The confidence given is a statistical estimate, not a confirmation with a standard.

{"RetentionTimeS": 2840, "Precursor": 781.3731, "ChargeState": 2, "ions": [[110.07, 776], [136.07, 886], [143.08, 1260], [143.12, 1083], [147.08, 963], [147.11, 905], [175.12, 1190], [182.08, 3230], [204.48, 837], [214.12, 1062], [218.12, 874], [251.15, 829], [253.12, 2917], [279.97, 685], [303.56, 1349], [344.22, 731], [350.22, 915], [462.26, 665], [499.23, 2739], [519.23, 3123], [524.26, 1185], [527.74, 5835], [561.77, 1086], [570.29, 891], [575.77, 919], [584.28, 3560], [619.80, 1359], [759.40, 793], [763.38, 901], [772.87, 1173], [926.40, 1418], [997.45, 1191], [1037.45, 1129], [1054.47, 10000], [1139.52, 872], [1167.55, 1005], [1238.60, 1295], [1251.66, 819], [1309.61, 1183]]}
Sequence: HLVC[Propionamide]SSGGNAGIAAAY, probability 99%
Modifications: propionamide on C4
Precursor error: -2.5 ppm
Share of listed intensity explained: 77%
Backbone bonds with an ion: 10 of 15
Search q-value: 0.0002
Ion assignments: immonium H (110.07), immonium Y (136.07), internal-AA (143.08), y1 (182.08), internal-AAA (214.12), b2 (251.15), y2 (253.12), b3 (350.22), b10^2 (499.23), b11-NH3^2 (519.23), b4 (524.26), b11^2 (527.74), b12-NH3^2 (575.77), b12^2 (584.28), b13^2 (619.80), parent-NH3^2 (772.87), b9 (926.40), b10 (997.45), b11-NH3 (1037.45), b11 (1054.47), b12 (1167.55), b13 (1238.60), b14 (1309.61)

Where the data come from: Organism of origin: Bos taurus. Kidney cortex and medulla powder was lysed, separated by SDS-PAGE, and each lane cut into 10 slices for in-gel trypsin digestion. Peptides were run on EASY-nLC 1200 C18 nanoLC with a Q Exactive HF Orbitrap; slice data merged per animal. Sample conditions: strain: German Holstein; material: kidney cortex and medulla; medium: total mixed ration, 15% crude protein. Proteins were proteolysed with trypsin. Which instrument? Q Exactive HF.